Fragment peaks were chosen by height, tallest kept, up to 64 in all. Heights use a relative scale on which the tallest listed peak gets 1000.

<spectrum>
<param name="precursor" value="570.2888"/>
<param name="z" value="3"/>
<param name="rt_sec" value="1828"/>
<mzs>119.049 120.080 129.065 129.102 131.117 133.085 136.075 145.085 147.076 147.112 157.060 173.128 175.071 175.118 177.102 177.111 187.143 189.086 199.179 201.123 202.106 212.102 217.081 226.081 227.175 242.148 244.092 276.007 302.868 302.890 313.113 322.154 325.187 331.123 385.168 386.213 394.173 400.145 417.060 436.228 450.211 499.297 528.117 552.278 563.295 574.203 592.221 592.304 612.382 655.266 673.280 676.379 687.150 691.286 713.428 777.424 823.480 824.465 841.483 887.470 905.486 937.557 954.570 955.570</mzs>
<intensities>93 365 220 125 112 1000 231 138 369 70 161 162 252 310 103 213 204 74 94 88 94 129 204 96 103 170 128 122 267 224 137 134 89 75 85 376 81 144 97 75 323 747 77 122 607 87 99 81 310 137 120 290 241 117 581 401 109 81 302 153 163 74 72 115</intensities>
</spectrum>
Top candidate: SSSENSVLQTLLQM[Oxidation]R [almost certain]
Mods: oxidation on M14; Precursor mass error: -0.9 ppm; Bonds covered: 10 of 14; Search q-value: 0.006; Protein: Small ribosomal subunit protein mS35 (Mrps35, Q8BJZ4); Residues: 253-267; Precursor neutral mass: 1707.845 Da; Order not shown by the fragments: S3-S6
Labelled peaks:
mz,ion
147.076,a2
157.060,b2-H2O
175.071,b2
175.118,y1
244.092,b3-H2O
313.113,int SEN-H2O
322.154,y2
331.123,int SEN
386.213,y3-CH4SO
450.211,y3
499.297,y4-CH4SO
563.295,y4
574.203,b6-H2O
592.221,b6
612.382,y5-CH4SO
673.280,b7-H2O
676.379,y5
691.286,b7
713.428,y6-CH4SO
777.424,y6
841.483,y7-CH4SO
887.470,y7-H2O
905.486,y7
954.570,y8-CH4SO

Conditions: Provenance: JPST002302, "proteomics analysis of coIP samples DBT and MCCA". Material from Mus musculus was analysed. Proteins were cut into peptides with trypsin. Acquired on Q Exactive with HCD.